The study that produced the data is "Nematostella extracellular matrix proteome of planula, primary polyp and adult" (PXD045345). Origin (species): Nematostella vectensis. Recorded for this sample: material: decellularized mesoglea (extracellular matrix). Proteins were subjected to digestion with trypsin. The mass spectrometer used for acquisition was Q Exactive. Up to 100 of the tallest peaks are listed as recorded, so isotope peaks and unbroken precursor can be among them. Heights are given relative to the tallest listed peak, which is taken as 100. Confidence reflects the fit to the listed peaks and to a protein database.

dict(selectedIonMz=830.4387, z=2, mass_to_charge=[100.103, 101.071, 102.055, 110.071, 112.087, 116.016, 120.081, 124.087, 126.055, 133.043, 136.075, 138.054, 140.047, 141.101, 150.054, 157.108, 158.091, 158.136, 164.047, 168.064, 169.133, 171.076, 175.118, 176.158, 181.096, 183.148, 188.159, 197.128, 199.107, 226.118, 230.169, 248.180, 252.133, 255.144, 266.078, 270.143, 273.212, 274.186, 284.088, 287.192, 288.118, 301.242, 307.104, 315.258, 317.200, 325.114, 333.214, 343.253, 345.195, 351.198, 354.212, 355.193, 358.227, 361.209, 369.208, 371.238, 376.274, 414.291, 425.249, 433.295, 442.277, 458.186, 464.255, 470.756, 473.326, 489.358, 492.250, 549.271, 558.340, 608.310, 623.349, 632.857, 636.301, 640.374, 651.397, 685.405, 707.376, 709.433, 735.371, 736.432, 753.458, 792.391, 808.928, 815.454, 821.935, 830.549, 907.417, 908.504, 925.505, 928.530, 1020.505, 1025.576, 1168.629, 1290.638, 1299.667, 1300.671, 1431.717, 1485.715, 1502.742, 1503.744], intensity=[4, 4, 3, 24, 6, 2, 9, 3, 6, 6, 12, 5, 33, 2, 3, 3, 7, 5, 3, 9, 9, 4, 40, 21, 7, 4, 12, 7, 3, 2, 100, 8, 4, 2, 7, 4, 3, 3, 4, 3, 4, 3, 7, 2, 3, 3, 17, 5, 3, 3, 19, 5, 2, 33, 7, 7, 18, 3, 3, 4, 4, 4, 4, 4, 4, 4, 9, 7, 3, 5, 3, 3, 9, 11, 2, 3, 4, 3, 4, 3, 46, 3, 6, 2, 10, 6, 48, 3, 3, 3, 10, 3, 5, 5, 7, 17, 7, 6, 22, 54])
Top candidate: [+229.1629]-MMGSVGDIPTAPVR
Probability correct: 0.99
PTMs: a TMT 6/10/11-plex tag on the N-terminus; Elemental formula: C68[13C]4H123N18[15N]O21S2; Precursor error: -3.5 ppm; Matched intensity: 47%; Bonds covered: 12 of 13; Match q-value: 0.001; Observed mass: 1658.863 Da; Residues the ladder does not order: P9-T10
Interpreted peaks: 175.12 y1, 274.19 y2, 371.24 y3, 442.28 y4, 640.37 y6, 753.46 y7, 925.51 y9, 1168.63 y12, 1299.67 y13, 361.21 b1, 492.25 b2, 549.27 b3, 636.30 b4, 735.37 b5, 792.39 b6, 907.42 b7, 1020.51 b8, 157.11 y1-H2O, 158.09 y1-NH3, 354.21 y3-NH3, 425.25 y4-NH3, 623.35 y6-NH3, 736.43 y7-NH3, 333.21 a1, 464.26 a2, 608.31 a4, 707.38 a5, 252.13 internal PTA-H2O, 270.14 internal PTA, 112.09 imm(R-NH3), 230.17 whole tag